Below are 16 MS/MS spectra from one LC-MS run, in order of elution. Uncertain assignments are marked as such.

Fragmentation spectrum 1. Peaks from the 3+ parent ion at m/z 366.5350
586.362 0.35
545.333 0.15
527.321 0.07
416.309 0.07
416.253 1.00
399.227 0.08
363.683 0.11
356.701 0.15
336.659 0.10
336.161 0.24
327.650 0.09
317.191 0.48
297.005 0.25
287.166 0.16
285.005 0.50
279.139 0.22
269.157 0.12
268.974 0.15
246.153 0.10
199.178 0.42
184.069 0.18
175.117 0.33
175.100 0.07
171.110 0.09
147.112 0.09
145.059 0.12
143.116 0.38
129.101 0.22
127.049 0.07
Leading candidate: unknown

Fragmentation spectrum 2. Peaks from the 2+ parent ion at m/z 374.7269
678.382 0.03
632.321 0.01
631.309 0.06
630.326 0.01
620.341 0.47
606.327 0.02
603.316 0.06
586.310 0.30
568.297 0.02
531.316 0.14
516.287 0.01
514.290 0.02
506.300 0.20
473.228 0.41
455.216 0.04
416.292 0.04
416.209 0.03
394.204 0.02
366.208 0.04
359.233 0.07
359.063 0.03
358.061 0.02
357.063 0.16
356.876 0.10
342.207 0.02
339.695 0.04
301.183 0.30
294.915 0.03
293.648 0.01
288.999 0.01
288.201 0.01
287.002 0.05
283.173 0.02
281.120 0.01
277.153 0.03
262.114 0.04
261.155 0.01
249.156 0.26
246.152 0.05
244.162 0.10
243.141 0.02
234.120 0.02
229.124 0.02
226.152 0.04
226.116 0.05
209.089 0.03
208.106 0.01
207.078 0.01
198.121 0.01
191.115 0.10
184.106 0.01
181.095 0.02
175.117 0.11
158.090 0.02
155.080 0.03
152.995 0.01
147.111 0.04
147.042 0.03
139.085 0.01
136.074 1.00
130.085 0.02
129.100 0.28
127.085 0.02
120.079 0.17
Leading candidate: no confident match

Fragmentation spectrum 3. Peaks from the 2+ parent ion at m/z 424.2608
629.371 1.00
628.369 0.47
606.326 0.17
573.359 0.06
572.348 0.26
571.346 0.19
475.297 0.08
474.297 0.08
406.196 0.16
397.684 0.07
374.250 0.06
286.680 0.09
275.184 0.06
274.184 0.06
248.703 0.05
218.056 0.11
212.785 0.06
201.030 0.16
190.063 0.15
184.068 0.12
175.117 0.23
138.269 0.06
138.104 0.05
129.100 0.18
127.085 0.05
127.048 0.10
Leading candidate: unknown

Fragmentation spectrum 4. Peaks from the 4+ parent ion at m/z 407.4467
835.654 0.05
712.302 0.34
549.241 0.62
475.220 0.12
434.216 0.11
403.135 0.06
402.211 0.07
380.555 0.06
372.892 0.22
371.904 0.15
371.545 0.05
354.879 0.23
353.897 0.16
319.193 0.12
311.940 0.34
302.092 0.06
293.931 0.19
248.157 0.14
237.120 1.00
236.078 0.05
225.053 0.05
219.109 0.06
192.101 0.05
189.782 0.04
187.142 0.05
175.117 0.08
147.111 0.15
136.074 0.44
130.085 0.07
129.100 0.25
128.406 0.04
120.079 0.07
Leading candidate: unassigned

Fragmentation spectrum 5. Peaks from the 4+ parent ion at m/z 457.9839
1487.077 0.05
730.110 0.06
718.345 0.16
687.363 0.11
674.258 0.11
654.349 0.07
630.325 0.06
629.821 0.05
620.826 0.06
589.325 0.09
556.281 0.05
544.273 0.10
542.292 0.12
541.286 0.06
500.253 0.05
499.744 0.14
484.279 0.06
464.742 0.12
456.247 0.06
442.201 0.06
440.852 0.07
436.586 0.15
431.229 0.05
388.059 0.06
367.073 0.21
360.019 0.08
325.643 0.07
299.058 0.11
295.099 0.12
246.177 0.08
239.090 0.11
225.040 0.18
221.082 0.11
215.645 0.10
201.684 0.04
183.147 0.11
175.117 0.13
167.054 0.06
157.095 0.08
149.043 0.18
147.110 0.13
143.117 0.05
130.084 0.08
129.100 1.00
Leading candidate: VKDDDEKAPLSM(ox)THVK
Confidence in the match: highly likely, 90%
Share of listed intensity explained: 37%
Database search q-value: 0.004
Annotation: 129.100 (y1-H2O) | 130.084 (y1-NH3) | 147.110 (y1) | 246.177 (y2) | 442.201 (b8-H2O++) | 464.742 (y8++) | 484.279 (y4) | 500.253 (y9++) | 556.281 (b10++) | 654.349 (y6-CH4SO) | 718.345 (y6)

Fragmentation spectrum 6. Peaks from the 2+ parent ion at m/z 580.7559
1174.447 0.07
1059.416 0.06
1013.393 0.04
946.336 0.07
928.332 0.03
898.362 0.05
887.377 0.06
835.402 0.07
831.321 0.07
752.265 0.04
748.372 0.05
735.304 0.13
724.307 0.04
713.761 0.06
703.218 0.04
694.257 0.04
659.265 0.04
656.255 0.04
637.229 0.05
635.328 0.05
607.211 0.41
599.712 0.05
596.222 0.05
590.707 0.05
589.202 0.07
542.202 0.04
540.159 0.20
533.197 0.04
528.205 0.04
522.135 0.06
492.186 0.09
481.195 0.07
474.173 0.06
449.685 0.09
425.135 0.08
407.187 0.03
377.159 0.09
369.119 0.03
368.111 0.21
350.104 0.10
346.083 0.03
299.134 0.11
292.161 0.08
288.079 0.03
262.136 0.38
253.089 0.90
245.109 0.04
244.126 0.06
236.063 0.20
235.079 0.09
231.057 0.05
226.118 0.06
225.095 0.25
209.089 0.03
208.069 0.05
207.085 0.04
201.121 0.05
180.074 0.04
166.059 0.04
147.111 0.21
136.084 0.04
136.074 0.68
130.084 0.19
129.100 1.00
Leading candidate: none found

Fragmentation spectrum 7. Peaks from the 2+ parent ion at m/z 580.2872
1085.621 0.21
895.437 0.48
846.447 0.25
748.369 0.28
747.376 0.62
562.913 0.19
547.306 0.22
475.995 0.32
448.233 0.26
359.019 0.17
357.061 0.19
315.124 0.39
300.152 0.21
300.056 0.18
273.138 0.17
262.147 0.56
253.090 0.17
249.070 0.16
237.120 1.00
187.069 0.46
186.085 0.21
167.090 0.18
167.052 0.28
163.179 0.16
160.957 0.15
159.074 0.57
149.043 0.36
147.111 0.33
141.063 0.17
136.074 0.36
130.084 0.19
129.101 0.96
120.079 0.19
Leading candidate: no peptide assigned

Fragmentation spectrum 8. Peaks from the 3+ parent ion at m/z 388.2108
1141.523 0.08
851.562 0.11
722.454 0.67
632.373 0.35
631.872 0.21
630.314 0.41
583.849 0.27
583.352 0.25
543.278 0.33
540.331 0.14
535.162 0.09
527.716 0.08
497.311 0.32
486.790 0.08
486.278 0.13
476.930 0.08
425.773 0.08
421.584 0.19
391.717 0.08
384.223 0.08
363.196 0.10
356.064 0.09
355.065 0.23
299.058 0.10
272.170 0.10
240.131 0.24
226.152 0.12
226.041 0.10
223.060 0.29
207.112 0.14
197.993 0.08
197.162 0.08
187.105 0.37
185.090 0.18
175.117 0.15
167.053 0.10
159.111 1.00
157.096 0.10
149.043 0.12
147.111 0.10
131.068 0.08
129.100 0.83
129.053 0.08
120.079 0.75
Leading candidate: none found

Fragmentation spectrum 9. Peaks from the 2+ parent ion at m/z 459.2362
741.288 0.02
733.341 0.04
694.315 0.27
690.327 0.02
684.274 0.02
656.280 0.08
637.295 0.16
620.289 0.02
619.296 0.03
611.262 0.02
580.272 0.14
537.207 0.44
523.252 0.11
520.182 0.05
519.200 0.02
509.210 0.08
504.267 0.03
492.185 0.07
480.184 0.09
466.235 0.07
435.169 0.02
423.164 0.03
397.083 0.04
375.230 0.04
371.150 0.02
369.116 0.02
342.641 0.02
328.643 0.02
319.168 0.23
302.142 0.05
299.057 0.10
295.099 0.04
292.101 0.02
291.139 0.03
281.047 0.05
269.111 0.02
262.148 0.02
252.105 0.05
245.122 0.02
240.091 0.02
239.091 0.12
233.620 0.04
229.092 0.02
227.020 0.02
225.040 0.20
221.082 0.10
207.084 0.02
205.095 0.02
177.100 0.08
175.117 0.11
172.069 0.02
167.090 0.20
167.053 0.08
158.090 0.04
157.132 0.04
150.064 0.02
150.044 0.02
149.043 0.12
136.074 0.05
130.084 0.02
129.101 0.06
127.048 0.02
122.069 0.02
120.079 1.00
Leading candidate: none found

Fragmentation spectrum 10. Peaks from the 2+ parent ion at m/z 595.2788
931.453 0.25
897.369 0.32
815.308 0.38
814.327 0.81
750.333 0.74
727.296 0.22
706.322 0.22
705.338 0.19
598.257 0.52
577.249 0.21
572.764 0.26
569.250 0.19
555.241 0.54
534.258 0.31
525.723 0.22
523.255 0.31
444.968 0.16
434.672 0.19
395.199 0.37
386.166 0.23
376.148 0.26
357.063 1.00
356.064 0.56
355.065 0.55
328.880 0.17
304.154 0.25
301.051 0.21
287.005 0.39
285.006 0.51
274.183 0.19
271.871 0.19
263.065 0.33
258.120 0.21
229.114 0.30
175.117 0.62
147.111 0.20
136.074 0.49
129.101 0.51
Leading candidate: no reliable match

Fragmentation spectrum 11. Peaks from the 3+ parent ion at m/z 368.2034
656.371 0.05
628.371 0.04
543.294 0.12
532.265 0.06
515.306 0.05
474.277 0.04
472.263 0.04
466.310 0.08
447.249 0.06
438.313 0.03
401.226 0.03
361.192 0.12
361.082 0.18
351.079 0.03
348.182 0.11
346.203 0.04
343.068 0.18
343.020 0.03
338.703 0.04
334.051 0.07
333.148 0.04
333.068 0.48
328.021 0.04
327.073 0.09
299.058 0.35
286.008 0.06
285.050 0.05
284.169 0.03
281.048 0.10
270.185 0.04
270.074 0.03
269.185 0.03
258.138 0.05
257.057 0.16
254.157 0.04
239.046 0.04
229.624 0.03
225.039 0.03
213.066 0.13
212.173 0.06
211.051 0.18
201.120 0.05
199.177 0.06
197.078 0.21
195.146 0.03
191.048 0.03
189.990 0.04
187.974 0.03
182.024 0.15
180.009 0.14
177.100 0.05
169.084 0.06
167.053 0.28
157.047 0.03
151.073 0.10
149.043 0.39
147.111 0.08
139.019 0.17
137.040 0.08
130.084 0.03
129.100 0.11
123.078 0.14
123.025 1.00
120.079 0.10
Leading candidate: GFRLPGEAQK
Confidence in the match: more likely than not, 65%
Not ruled out: other (less likely, 35%)
Annotation: 120.079 (imm(F)) | 129.100 (y1-H2O) | 130.084 (y1-NH3) | 147.111 (y1) | 177.100 (a2) | 258.138 (y2-NH3) | 346.203 (y3) | 361.192 (b3) | 474.277 (b4) | 532.265 (y5)

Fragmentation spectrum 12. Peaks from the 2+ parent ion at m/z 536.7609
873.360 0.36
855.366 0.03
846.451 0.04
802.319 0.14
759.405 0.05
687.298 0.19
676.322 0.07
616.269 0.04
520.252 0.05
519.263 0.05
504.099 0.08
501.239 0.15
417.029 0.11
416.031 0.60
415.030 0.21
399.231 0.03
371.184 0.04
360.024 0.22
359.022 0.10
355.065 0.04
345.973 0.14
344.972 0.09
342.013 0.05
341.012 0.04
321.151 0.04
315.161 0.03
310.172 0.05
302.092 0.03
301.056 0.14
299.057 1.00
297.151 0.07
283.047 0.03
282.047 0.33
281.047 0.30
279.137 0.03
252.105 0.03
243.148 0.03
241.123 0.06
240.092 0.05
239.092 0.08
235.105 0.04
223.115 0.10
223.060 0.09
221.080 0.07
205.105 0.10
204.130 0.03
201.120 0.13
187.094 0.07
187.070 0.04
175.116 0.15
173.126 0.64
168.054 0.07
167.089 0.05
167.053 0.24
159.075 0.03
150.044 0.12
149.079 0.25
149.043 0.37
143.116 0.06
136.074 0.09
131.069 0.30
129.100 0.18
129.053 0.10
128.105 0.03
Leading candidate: no reliable match

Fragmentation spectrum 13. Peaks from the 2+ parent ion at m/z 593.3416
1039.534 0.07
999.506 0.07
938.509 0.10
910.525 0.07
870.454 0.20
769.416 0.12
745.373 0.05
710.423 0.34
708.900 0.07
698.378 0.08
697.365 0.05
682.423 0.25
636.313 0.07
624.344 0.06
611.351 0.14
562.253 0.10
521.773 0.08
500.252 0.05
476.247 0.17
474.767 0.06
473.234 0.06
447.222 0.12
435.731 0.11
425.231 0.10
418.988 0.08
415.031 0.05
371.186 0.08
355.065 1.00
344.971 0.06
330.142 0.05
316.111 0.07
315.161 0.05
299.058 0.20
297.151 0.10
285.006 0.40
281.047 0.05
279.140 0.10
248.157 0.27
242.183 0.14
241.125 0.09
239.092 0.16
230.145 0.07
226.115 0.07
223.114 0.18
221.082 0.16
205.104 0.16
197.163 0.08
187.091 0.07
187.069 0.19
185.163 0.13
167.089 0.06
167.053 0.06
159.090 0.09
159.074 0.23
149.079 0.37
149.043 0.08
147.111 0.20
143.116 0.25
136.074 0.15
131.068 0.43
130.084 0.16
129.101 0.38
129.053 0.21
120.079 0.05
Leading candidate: RNIVQVPMTK
Confidence in the match: more likely than not, 75%
Not ruled out: other (less likely, 25%)
Annotation: 129.101 (y1-H2O) | 130.084 (y1-NH3) | 147.111 (y1) | 230.145 (y2-H2O) | 248.157 (y2) | 476.247 (y4) | 611.351 (b5) | 682.423 (a6) | 710.423 (b6) | 938.509 (b8)

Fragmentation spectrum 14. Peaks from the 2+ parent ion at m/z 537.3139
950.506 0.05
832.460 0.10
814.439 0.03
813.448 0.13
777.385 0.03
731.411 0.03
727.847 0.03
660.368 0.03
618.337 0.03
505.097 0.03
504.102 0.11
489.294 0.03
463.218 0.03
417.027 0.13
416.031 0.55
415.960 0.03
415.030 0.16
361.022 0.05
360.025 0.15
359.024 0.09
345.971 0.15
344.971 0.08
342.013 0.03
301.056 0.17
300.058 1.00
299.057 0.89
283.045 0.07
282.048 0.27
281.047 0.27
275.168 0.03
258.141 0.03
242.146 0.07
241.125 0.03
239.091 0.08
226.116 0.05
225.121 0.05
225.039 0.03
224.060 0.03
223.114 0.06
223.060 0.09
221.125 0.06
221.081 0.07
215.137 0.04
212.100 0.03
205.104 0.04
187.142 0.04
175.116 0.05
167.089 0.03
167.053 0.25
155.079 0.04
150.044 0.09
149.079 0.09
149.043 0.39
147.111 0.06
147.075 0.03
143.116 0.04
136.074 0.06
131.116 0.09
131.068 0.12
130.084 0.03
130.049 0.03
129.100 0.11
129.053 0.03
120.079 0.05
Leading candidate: LQTLETLQK
Confidence in the match: more likely than not, 80%
Not ruled out: other (less likely, 20%)
Annotation: 129.100 (y1-H2O) | 130.084 (y1-NH3) | 147.111 (y1) | 225.121 (b2-NH3) | 242.146 (b2) | 258.141 (y2-NH3) | 275.168 (y2) | 489.294 (y4) | 618.337 (y5) | 832.460 (y7)

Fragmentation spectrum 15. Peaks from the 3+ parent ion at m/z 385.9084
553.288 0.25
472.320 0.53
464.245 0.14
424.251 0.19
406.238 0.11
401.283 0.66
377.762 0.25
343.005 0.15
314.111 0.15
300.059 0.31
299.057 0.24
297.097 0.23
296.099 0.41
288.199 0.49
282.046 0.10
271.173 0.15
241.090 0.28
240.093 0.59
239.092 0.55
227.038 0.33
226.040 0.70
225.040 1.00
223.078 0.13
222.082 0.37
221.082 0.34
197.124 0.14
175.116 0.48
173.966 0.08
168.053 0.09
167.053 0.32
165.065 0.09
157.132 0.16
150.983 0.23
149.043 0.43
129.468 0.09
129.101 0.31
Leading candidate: none found

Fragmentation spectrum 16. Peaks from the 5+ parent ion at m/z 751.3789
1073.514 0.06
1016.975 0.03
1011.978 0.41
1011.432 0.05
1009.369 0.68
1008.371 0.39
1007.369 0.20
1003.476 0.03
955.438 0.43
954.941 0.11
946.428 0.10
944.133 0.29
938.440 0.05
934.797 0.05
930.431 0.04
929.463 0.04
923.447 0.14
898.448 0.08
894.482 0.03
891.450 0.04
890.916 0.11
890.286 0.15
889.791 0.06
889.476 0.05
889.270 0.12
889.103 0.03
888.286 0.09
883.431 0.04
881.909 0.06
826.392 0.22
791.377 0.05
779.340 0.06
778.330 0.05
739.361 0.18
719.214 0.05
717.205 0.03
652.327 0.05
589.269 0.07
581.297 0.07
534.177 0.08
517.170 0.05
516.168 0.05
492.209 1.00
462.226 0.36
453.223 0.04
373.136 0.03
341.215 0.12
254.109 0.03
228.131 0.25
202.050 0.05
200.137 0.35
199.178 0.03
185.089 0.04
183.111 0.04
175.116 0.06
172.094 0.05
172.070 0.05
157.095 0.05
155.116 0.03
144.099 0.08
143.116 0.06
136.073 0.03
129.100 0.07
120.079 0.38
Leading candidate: no reliable match

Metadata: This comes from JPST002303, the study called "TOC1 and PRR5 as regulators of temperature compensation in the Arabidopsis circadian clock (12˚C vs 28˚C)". Organism of origin: Arabidopsis thaliana. Proteins were proteolysed with trypsin. Run on Orbitrap Exploris 480, fragmented with HCD.